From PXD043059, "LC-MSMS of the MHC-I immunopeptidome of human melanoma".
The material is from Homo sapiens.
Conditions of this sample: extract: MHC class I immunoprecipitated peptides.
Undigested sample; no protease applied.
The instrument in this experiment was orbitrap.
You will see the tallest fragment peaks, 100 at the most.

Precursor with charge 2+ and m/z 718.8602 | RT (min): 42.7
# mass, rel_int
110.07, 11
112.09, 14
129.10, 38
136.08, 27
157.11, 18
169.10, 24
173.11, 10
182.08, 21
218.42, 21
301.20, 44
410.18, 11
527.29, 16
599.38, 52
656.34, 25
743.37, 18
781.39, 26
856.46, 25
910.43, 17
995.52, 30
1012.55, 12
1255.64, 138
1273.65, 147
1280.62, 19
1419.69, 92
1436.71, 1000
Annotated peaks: y1 (182.08), y6 (781.39), y7 (910.43), y10 (1280.62), b4 (527.29), b5 (656.34), b6 (743.37), b7 (856.46), b8 (1012.55), b10 (1255.64), b8-NH3 (995.52), parent (1436.71), Imm-R-NH3 (112.09), Imm-Y (136.08)
Interpretation: RLQEESLRQDY - very strong
PTMs: none
Monoisotopic mass: 1435.7056 Da
Precursor error: +0.2 ppm
Bonds covered: 7 of 10
Protein: SLAIN motif-containing protein 1 (SLAIN1, Q8ND83)
Measured neutral mass: 1435.706 Da
Stretches of unproven order: L2-E4, Q9-D10